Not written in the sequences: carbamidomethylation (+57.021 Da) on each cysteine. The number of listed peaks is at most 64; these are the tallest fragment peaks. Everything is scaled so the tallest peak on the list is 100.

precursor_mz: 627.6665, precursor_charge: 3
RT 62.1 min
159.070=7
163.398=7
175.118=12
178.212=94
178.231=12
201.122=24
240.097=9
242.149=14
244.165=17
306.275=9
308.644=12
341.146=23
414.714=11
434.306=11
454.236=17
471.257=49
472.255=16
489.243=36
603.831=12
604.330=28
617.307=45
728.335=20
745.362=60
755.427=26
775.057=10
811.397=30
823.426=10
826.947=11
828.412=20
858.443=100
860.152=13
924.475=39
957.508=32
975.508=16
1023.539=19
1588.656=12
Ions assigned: y(1) = 175.118 | y(4) = 489.243 | y(5) = 617.307 | y(6) = 745.362 | y(7) = 858.443 | y(8) = 957.508 | y(13)++ = 826.947 | b(3) = 471.257 | b(6) = 811.397 | b(7) = 924.475 | b(8) = 1023.539 | y(6)-NH3 = 728.335 | b(3)-NH3 = 454.236 | a(2) = 201.122 | int(LQ) = 242.149 | int(PEN) = 341.146
Peptide call: DLK[GG]PENIVLQQGEQR
Probability correct: 99%
Lower-ranked matches: none in contention
Formula: C79H133N25O28
Monoisotopic mass: 1879.9752 Da
Mass error: +1.3 ppm
Matched intensity: 60%
Bonds covered: 9 of 14
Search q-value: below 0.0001
Protein: Inhibitor of nuclear factor kappa-B kinase subunit beta (IKBKB, O14920)
Residues whose order the peaks leave open: D1-L2, P4-N6, G12-Q14

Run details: Sample: Homo sapiens. Sample conditions: strain: HEK293T; material: cells; genotype: mysterin RING finger mutant (H4014N) overexpression; extract: K-ε-GG ubiquitin remnant peptide enrichment. Peptides were produced with trypsin as the protease. Run on Orbitrap Fusion Lumos, fragmented with HCD.